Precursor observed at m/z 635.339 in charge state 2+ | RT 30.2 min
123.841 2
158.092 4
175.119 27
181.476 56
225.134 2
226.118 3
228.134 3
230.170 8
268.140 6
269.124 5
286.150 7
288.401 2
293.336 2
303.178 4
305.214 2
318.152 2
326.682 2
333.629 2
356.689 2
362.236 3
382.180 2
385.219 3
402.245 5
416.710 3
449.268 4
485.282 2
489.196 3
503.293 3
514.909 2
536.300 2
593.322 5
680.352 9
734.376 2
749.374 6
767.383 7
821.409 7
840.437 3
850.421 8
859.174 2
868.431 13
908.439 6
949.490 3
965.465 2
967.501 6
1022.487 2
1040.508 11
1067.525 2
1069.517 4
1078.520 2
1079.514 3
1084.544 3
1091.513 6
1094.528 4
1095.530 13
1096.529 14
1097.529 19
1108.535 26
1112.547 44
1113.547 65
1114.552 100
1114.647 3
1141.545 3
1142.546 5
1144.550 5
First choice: (+304.21)-GSSGSSTVQR (confidence 99%)
Chemical formula: C44[13C]7H89N15[15N]2O20 | Bonds covered: 9 of 9 | Taxon: Mus musculus | Order taken from the database: none
What each peak is: 175.119 [y(1)+]; 303.178 [y(2)+]; 402.245 [y(3)+]; 503.293 [y(4)+]; 734.376 [y(7)+]; 821.409 [y(8)+]; 908.439 [y(9)+]; 362.236 [b(1)+]; 449.268 [b(2)+]; 536.300 [b(3)+]; 593.322 [b(4)+]; 680.352 [b(5)+]; 767.383 [b(6)+]; 868.431 [b(7)+]; 967.501 [b(8)+]; 158.092 [y(1)-NH3+]; 286.150 [y(2)-NH3+]; 385.219 [y(3)-NH3+]; 485.282 [y(4)-H2O+]; 749.374 [b(6)-H2O+]; 850.421 [b(7)-H2O+]; 949.490 [b(8)-H2O+]; 1078.520 [b(9)-NH3+]; 840.437 [a(7)+]; 305.214 [whole tag]

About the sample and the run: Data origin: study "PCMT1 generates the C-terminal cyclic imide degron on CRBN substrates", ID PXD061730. Organisms in this study: Homo sapiens and Mus musculus. Recorded for this sample: run type: fraction series; material: hippocampus; tmt channels: wild type and Crbn knockout mice (4 each); fraction: 14. Proteins were digested with trypsin. Fragmentation by HCD; spectra measured on Orbitrap Eclipse.